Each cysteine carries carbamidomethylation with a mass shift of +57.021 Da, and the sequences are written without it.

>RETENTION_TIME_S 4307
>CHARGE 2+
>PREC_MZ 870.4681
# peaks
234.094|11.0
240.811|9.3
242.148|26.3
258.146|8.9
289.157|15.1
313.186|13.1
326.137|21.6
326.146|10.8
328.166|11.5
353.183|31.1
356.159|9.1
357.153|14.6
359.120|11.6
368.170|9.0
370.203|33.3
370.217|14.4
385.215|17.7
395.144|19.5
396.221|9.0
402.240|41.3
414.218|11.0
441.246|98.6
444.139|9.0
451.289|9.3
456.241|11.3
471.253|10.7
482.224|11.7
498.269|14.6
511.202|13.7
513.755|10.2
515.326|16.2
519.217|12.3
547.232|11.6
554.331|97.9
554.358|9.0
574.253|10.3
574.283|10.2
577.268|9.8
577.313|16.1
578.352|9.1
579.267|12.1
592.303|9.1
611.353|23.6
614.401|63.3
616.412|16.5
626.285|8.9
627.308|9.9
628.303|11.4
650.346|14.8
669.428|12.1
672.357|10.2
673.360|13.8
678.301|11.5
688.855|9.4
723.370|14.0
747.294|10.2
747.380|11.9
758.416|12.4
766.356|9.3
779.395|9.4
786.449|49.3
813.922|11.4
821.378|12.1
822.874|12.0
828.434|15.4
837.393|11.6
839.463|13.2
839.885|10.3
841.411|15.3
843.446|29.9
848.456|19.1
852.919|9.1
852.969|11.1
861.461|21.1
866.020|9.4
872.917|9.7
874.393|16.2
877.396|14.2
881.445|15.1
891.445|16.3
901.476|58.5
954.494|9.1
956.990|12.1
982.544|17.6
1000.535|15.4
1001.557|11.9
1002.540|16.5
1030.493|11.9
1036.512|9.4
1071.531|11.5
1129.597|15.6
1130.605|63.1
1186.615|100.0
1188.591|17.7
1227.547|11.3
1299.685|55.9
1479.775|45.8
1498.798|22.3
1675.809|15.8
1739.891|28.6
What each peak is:
- y11, 1186.615
- b4, 441.246
- b5, 554.331
- y5, 614.401
- y8, 901.476
- y12, 1299.685
- y7, 786.449
- y3, 402.240
- b3, 370.203
- b3-NH3, 353.183
- b2, 242.148
- b6, 611.353
- y14, 1498.798
- parent-H2O++, 861.461
- y3-NH3, 385.215
- y9-H2O, 982.544
- y4, 515.326
- y10, 1129.597
- y9, 1000.535
- y2, 289.157
- y12++, 650.346
- b7-NH3, 723.370
- b8, 839.463
- int QAI, 313.186
- y15++, 813.922
- b9, 954.494
ID: LQQAIGEVDGDVILNR 99%
Mods: none | Chemical formula: C74H126N22O26 | Intensity explained: 47% | Cleavages seen: 13 of 15 | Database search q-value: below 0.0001 | Protein match: Sorting nexin-41 (snx41, O60107) | Position in protein: 378-393 | Species: Schizosaccharomyces pombe | Measured neutral mass: 1738.922 Da

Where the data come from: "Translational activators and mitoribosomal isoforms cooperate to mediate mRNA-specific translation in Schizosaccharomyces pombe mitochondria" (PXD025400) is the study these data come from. The sample under study is from Schizosaccharomyces pombe 927. The study identifies translational activators (Cbp7, Cbp8) and partners controlling Cytb and Cox1 synthesis in fission yeast mitochondria. cMyc-tagged Cbp7, Mrh5 and Ppr4 were immunoprecipitated from mitochondrial extracts, with an untagged wild type as control, and co-purifying proteins were identified by LC-MS/MS. Recorded for this sample: material: mitochondria; extract: anti-cMyc immunoprecipitate. Proteins were subjected to digestion with trypsin. Tandem mass spectra were obtained on timsTOF Pro.